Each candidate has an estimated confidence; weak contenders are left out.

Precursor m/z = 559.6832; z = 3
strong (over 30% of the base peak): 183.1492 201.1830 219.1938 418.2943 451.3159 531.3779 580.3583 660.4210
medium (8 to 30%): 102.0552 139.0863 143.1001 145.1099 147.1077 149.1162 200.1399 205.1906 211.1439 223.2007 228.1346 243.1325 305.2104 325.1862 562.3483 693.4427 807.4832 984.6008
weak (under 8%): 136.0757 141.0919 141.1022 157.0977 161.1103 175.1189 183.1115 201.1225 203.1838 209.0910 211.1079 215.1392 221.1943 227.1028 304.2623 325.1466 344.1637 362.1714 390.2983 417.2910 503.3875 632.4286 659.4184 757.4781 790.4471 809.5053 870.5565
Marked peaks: 451.32 [y1] | 580.36 [y2] | 693.44 [y3] | 807.48 [y4] | 418.29 [b1] | 531.38 [b2] | 660.42 [b3] | 757.48 [b4] | 870.56 [b5] | 984.60 [b6] | 562.35 [y2-H2O] | 390.30 [a1] | 503.39 [a2] | 632.43 [a3] | 183.15 [internal PI-CO] | 200.14 [internal IN-CO] | 209.09 [internal EP-H2O] | 211.14 [internal PI] | 215.14 [internal IE-CO] | 227.10 [internal EP] | 228.13 [internal IN] | 243.13 [internal IE] | 325.19 [internal PIN] | 102.06 [imm. E] | 305.21 [whole tag]
Best hit: [iTRAQ8plex]-LIEPINLEK[iTRAQ8plex], probability 99%
Modifications: an iTRAQ 8-plex tag on the N-terminus and an iTRAQ 8-plex tag on K9
Calculated mass: 1676.0334 Da
Precursor mass error: -3.3 ppm
Explained intensity: 70%
Bond coverage: 8 of 8
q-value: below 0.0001
Protein's organism: Acanthochromis polyacanthus
Measured neutral mass: 1676.028 Da

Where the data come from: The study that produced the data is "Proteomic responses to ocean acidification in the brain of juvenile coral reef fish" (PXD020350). This sample is of Acanthochromis polyacanthus origin. The proteins had been digested by trypsin. The mass spectrometer was Q Exactive HF.